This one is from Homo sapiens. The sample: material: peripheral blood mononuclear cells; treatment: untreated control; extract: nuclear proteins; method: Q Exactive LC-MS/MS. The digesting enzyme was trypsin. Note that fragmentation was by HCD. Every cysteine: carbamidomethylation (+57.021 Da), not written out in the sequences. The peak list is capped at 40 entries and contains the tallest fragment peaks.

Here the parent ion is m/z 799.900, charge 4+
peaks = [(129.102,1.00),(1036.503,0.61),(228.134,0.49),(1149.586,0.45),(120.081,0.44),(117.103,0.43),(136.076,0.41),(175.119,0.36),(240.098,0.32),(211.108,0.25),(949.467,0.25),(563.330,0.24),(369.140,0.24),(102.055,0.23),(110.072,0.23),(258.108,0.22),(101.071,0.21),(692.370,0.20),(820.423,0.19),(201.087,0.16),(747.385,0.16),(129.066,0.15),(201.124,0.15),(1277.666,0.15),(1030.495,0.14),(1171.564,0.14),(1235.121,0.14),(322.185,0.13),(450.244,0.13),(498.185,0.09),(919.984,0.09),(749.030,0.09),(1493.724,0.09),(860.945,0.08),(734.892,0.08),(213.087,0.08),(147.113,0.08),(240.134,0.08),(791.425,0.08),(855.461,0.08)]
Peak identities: y1 175.119; y2 322.185; y3 450.244; y4 563.330; y5 692.370; y6 820.423; y7 949.467; y8 1036.503; y9 1149.586; y10 1277.666; y12++ 747.385; y14++ 860.945; y20++ 1235.121; b2 228.134; b7 855.461; b2-NH3 211.108; internal-LS 201.124; internal-QE-H2O 240.098; internal-QE 258.108; immonium Q 101.071; immonium E 102.055; immonium F 120.081
Proposed sequence: VQEQELKSEFEQNLSEKLSEQELQFR isolated at M+1, probability 80%; or VQEQELKSEFEQ(deam)NLSEKLSEQELQFR, probability 5%; or other, probability 15%
The extra dalton could be deamidation or an isotope peak.
Species: Homo sapiens